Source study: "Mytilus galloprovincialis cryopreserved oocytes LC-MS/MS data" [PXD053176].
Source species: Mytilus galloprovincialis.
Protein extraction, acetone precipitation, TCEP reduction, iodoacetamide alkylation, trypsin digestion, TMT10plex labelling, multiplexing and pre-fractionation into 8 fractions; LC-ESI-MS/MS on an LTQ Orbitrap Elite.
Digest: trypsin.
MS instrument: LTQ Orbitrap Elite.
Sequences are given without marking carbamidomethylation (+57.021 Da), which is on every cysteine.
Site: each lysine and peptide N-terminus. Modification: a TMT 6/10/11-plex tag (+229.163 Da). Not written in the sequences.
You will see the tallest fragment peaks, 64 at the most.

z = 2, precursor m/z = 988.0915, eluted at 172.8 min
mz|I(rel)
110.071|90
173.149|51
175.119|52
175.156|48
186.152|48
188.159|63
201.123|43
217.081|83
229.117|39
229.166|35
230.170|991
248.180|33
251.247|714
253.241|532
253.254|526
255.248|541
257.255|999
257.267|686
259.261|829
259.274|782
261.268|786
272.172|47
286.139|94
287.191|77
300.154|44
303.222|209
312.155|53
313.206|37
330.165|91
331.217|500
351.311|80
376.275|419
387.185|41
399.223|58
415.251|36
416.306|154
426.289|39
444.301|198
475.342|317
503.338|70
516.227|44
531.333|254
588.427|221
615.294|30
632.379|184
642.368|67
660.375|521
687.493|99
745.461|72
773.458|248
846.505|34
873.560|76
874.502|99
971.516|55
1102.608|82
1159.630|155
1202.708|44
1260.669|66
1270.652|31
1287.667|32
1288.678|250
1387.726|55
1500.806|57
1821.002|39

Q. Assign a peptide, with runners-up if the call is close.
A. TISELTDLGEVIVK [very strong]

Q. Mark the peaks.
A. 230.170 (whole tag) | 286.139 (int DLG) | 300.154 (int LGE) | 303.222 (a1) | 312.155 (int ISE-H2O) | 330.165 (int ISE) | 331.217 (b1) | 376.275 (y1) | 387.185 (int TDLG) | 399.223 (int LGEV) | 416.306 (a2) | 426.289 (b2-H2O) | 444.301 (b2) | 475.342 (y2) | 503.338 (a3) | 531.333 (b3) | 588.427 (y3) | 632.379 (a4) | 642.368 (b4-H2O) | 660.375 (b4) | 687.493 (y4) | 745.461 (a5) | 773.458 (b5) | 846.505 (a6) | 873.560 (y6) | 874.502 (b6) | 971.516 (b7-H2O) | 1102.608 (b8) | 1159.630 (b9) | 1202.708 (y9) | 1270.652 (b10-H2O) | 1288.678 (b10) | 1387.726 (b11)

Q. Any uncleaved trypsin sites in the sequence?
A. Zero.

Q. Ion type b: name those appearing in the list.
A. b1, b2, b3, b4, b5, b6, b8, b9, b10 and b11.